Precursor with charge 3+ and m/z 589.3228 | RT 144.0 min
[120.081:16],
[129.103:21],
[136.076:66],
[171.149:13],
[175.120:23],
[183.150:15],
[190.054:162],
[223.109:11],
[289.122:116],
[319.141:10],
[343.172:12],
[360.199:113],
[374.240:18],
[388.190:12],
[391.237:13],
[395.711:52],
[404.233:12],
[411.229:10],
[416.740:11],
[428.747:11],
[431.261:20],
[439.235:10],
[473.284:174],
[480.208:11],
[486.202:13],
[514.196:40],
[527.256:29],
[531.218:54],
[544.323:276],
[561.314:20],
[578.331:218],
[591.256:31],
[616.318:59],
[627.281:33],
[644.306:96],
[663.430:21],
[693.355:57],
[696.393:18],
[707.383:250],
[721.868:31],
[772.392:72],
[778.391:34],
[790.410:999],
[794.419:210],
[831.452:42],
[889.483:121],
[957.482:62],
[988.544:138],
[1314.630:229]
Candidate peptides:
1. IPIKLEDYSYALGQR - confident
Theoretical neutral mass: 1764.9410 Da | Precursor error: +3.1 ppm | Matched intensity: 36% | Bonds covered: 9 of 14 | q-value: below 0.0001
Ion assignments:
[120.081:16] ?,
[129.103:21] ?,
[136.076:66] immonium Y,
[171.149:13] ?,
[175.120:23] y(1),
[183.150:15] a(2),
[190.054:162] ?,
[223.109:11] ?,
[289.122:116] ?,
[319.141:10] ?,
[343.172:12] y(3)-NH3,
[360.199:113] y(3),
[374.240:18] ?,
[388.190:12] ?,
[391.237:13] ?,
[395.711:52] ?,
[404.233:12] ?,
[411.229:10] ?,
[416.740:11] ?,
[428.747:11] ?,
[431.261:20] ?,
[439.235:10] ?,
[473.284:174] y(4),
[480.208:11] ?,
[486.202:13] ?,
[514.196:40] ?,
[527.256:29] ?,
[531.218:54] ?,
[544.323:276] y(5),
[561.314:20] ?,
[578.331:218] ?,
[591.256:31] ?,
[616.318:59] ?,
[627.281:33] ?,
[644.306:96] ?,
[663.430:21] ?,
[693.355:57] ?,
[696.393:18] PIKLED internal,
[707.383:250] y(6),
[721.868:31] y(12)++,
[772.392:72] ?,
[778.391:34] ?,
[790.410:999] ?,
[794.419:210] y(7),
[831.452:42] ?,
[889.483:121] ?,
[957.482:62] y(8),
[988.544:138] ?,
[1314.630:229] y(11)

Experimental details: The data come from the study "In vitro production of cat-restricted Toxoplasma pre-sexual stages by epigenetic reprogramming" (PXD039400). Organisms in this study: Homo sapiens and Toxoplasma gondii RH. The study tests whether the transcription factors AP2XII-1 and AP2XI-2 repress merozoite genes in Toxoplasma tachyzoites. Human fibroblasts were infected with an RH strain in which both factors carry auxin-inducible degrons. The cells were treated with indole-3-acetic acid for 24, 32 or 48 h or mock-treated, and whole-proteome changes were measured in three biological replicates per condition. Sample details: strain: RH AP2XII-1 mAID / AP2XI-2 mAID; material: infected human foreskin fibroblast cells; genotype: AP2XII-1 and AP2XI-2 conditional double knockdown (auxin-inducible degron); treatment: indole-3-acetic acid (AP2 depletion); time: 48 h; medium: DMEM with 10% fetal bovine serum. The digest was prepared with trypsin. Instrument for these spectra: Q Exactive HF.